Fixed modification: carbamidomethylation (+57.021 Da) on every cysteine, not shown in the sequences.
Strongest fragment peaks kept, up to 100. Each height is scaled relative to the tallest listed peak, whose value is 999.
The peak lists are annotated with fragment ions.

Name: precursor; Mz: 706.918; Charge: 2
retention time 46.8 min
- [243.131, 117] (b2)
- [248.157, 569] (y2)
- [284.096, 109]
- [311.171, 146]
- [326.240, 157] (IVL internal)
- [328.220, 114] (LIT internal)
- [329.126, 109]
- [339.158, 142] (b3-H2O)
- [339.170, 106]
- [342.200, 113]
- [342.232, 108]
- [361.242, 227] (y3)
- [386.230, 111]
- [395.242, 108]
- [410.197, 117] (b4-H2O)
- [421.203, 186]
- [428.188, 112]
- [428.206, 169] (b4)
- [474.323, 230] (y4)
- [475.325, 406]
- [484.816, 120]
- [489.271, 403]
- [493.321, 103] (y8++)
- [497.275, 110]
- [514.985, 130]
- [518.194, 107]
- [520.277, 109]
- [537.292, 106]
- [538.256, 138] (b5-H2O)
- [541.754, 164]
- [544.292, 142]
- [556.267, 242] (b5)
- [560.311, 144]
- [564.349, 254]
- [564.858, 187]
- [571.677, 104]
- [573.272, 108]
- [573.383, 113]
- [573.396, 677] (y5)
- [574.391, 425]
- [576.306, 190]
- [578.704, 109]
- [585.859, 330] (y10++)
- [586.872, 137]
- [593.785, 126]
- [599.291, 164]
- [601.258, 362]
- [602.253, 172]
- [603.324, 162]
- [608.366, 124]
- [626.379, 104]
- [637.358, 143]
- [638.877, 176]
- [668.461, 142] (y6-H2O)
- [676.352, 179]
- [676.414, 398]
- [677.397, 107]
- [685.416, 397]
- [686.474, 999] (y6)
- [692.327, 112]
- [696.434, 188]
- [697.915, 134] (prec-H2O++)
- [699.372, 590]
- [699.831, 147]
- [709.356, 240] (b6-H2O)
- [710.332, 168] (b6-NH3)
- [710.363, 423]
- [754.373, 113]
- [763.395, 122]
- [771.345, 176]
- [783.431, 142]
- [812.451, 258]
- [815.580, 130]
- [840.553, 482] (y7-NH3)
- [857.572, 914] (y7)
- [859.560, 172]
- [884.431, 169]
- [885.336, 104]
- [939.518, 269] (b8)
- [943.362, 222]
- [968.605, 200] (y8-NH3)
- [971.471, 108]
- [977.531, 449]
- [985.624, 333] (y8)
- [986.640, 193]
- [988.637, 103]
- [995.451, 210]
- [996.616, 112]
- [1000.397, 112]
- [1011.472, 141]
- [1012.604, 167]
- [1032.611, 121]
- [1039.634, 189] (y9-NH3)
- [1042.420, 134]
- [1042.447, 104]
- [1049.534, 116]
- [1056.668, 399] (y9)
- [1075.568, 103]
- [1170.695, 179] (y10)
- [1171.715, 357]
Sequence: EINAQK(+43.01)IVLITK - 90%
Mods: carbamylation on K6
Explained intensity: 38%
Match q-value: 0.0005
Order taken from the database: E1-I2, T11-K12

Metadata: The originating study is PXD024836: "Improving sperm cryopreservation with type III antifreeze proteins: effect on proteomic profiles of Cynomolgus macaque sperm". Sample conditions: organism: Macaca fascicularis; material: sperm. Digestion of the proteins employed trypsin. Run on timsTOF Pro.